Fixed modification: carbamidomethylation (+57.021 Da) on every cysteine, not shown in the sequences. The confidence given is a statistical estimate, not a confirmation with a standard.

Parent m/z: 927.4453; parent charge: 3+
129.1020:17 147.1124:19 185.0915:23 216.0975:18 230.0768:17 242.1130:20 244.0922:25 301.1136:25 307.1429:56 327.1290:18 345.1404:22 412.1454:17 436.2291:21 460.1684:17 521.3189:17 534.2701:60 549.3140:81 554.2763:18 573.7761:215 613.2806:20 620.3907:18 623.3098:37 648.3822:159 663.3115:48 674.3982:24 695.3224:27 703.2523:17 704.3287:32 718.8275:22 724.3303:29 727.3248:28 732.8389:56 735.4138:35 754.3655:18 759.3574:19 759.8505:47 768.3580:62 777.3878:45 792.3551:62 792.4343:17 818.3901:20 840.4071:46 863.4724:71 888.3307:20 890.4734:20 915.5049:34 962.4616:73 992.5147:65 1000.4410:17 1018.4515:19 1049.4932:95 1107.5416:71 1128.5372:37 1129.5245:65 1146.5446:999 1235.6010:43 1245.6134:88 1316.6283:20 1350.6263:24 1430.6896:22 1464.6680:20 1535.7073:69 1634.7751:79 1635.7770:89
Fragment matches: 147.1124: y1 +K | 307.1429: y2 +C | 534.2701: y4 +NL | 663.3115: y5 +E | 792.3551: y6 +E | 962.4616: y8 +GL | 1049.4932: y9 +S | 1146.5446: y10 +P | 573.7761: y10++ | 1245.6134: y11 +V | 623.3098: y11++ | 1430.6896: y14 +GGA | 436.2291: b4 | 549.3140: b5 +L | 648.3822: b6 +V | 735.4138: b7 +S | 792.4343: b8 +G | 863.4724: b9 +A | 992.5147: b10 +E | 1107.5416: b11 +D | 554.2763: b11++ | 1235.6010: b12 +Q | 1350.6263: b13 +N(+0.98) | 704.3287: b14++ +G | 1464.6680: b15 +G | 732.8389: b15++ | 1535.7073: b16 +A | 768.3580: b16++ | 1634.7751: b17 +V | 129.1020: y1-H2O | 1128.5372: y10-H2O | 1129.5245: y10-NH3 | 695.3224: b14-H2O++ | 724.3303: b15-NH3++ | 759.3574: b16-H2O++ | 759.8505: b16-NH3++ | 521.3189: a5 | 620.3907: a6 | 185.0915: int(PS) | 216.0975: int(SGA) | 230.0768: int(N(+0.98)GG) | 242.1130: int(PSG) | 244.0922: int(DQ) | 301.1136: int(QN(+0.98)G) | 345.1404: int(SGAE) | 613.2806: int(PSGLEE) | 1635.7770: b17 iso1
Candidate: GLQHLVSGAEDQN(+0.98)GGAVPSGLEENLCK
Assignment confidence: very high, 98%
Elemental formula: C115H186N34O44S | Precursor mass error: +2.1 ppm | Backbone bonds with an ion: 21 of 26 | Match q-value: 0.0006 | Protein match: E3 ubiquitin-protein ligase rififylin (RFFL, Q8WZ73) | Protein positions: 291-317 | Species: Homo sapiens | Residues whose order the peaks leave open: G1-H4, G20-L21, N24-L25

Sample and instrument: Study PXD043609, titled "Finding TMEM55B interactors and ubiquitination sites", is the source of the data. Source organism: Homo sapiens. The study asks how the lysosomal protein TMEM55B coordinates cellular responses to oxidative stress. GFP-tagged TMEM55B (wild type or the PPXY-motif mutant P66A) was immunoprecipitated from U2OS cells treated with or without sodium arsenite, and the interactors and ubiquitination sites of TMEM55B were identified by mass spectrometry. The sample: strain: U2OS; material: cells; genotype: overexpression of TMEM55B-GFP; extract: GFP immunoprecipitation, gel bands. The peptides result from digestion with trypsin. Setup: Orbitrap Fusion Lumos, HCD.